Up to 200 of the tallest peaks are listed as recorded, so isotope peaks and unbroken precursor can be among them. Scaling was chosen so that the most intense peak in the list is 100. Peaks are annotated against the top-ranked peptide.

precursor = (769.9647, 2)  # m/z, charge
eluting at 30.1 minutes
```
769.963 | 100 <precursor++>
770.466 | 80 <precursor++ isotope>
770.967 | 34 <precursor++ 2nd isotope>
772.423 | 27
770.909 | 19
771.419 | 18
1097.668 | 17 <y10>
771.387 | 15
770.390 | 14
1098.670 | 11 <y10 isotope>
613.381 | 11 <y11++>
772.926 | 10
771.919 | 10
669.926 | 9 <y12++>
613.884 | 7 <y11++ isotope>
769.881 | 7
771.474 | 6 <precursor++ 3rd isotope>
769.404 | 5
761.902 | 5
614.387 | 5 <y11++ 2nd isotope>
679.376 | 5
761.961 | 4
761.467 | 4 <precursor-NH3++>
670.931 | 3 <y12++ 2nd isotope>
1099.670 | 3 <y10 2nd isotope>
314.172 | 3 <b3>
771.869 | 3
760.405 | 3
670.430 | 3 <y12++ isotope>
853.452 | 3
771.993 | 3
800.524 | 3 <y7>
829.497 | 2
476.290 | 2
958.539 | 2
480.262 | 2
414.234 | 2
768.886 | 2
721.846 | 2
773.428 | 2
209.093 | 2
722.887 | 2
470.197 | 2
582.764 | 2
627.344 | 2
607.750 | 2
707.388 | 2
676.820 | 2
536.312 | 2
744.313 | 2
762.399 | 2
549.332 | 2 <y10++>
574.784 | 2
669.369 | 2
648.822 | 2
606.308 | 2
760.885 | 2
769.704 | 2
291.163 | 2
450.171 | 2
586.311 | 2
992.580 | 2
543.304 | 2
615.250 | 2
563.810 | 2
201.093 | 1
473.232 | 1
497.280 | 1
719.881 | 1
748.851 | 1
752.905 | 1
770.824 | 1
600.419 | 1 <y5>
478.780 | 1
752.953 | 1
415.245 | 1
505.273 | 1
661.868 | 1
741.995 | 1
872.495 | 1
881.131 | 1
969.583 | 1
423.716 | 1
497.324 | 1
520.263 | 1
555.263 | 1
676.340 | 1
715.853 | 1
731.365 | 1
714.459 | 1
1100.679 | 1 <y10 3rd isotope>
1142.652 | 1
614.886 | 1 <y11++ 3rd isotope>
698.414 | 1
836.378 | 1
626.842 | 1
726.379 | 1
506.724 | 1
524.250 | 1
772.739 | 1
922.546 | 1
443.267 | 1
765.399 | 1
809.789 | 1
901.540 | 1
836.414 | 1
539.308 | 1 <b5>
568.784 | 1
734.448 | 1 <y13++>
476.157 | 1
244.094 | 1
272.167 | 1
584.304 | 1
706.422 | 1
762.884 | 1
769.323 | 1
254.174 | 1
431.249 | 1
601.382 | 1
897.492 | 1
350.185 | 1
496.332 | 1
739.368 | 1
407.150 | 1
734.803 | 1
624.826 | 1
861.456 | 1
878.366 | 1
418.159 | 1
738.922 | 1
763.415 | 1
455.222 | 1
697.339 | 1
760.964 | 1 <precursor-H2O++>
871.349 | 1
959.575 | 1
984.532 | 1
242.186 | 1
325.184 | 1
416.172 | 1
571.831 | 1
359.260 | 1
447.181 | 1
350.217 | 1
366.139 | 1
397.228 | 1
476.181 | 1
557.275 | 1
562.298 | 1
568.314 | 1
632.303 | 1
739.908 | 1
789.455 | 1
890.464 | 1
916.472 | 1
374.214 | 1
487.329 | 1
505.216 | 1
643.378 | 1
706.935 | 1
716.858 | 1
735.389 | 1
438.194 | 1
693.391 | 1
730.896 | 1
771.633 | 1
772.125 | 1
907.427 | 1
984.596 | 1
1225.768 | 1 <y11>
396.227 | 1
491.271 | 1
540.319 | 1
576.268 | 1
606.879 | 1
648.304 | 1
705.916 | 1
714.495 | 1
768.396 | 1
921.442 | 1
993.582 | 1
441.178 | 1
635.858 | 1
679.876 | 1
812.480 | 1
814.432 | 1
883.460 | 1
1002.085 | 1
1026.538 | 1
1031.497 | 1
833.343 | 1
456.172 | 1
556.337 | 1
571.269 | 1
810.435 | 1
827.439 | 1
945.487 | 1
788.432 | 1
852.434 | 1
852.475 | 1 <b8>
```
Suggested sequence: AEIKPAEISAILRK
Assignment confidence: secure, 99%
Matched intensity: 48% | Bond coverage: 8 of 13 | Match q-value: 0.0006 | Measured neutral mass: 1537.915 Da

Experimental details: This sample is of Flavobacterium sp. F52 origin. The proteins had been digested by trypsin. Instrument for these spectra: Orbitrap Fusion.